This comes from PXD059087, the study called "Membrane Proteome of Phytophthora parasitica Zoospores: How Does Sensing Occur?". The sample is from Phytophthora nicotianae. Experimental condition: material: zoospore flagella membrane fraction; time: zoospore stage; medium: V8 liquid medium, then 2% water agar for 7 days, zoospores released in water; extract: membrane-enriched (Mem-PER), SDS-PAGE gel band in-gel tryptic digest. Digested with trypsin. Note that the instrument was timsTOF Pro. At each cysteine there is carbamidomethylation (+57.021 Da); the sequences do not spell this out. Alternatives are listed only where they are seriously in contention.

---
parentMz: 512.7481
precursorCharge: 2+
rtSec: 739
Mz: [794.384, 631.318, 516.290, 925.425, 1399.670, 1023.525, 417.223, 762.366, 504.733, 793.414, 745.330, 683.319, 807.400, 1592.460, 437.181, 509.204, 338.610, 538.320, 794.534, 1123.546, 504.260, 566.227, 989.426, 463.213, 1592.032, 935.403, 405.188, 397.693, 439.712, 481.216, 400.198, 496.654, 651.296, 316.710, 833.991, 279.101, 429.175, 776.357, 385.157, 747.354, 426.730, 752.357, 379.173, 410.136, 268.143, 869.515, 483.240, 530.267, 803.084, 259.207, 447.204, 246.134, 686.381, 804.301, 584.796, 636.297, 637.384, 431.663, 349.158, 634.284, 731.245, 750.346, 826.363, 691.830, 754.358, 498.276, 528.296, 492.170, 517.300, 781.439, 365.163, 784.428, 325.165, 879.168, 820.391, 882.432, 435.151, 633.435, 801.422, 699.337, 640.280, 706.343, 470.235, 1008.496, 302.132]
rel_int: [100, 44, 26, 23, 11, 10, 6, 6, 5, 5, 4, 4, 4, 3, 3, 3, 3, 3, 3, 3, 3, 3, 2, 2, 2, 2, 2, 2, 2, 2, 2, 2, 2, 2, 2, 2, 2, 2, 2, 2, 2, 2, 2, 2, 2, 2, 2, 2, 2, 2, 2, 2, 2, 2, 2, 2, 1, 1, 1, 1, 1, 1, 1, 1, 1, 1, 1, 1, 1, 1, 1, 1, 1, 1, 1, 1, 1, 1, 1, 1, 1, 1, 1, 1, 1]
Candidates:
* VMYDVGGQR (prob. 99%)
Monoisotopic mass: 1023.4808 Da | Error: +0.9 ppm | Intensity explained: 57% | Precursor neutral mass: 1023.482 Da | Peptide ends: one end was not made by the enzyme
Ion assignments:
397.693  y(7) 2+
400.198  y(4)-NH3
410.136  int MYD
417.223  y(4)
463.213  y(8) 2+
481.216  a(4)
509.204  b(4)
516.290  y(5)
631.318  y(6)
776.357  y(7)-H2O
794.384  y(7)
925.425  y(8)